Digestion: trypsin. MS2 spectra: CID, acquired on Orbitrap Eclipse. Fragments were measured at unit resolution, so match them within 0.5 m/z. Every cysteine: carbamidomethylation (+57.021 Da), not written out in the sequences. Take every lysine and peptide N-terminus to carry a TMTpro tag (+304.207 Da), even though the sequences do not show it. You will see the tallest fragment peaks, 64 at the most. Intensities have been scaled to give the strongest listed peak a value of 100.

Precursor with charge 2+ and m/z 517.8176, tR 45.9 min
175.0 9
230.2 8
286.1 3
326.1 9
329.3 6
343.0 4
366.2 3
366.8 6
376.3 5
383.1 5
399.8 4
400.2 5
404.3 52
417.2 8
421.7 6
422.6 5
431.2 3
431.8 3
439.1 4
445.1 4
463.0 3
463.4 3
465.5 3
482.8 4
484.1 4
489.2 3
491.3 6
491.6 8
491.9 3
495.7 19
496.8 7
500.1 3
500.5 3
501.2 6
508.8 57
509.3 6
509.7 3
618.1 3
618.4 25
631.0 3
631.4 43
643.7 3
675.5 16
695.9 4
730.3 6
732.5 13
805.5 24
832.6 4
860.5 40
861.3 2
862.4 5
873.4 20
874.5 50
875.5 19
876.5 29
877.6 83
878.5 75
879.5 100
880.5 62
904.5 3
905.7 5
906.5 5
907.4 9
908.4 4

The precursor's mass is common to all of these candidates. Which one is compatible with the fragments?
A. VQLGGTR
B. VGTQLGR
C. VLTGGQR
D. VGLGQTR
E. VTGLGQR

C
A count of matched b and y ions gives 4 for A, 4 for B, 8 for C, 4 for D and 6 for E.

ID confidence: high
Identified fragments: 175.0 [y1], 417.2 [y4], 631.4 [y6], 404.3 [b1], 618.4 [b3], 675.5 [b4], 732.5 [b5], 860.5 [b6], 400.2 [y4-NH3], 501.2 [y5-NH3], 376.3 [a1], 832.6 [a6], 508.8 [parent-H2O(2+)], 861.3 [b6 isotope]